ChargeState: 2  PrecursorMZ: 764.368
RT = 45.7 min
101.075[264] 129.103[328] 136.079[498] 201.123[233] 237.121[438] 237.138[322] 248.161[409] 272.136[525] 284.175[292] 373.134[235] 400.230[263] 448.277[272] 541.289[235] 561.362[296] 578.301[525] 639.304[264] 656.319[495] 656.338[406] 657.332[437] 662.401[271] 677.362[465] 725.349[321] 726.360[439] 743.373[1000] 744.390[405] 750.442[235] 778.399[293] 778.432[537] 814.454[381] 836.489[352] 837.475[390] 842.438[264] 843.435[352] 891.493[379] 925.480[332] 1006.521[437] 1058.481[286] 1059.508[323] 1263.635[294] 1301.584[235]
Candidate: TYQEDLTVFQQR, 90%
PTMs: none | Molecular formula: C67H102N18O23 | Theoretical neutral mass: 1526.7365 Da | Intensity explained: 26% | Bond coverage: 6 of 11 | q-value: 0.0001 | Neutral mass: 1526.721 Da | Residues the ladder does not order: T1-Y2, Q3-E4, F9-R12
Assigned peaks:
y4: 578.30
y5: 677.36
y6: 778.43
y7: 891.49
y8: 1006.52
y10: 1263.64
a2: 237.12
internal-QED: 373.13
immonium Y: 136.08

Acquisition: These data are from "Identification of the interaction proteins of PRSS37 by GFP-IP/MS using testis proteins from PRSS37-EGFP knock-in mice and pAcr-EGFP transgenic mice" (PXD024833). Species of origin: Mus musculus. The sample: material: testis; genotype: PRSS37-EGFP knock-in heterozygous; extract: anti-GFP immunoprecipitation. The proteins underwent trypsin digestion. Acquisition was done on TripleTOF 5600.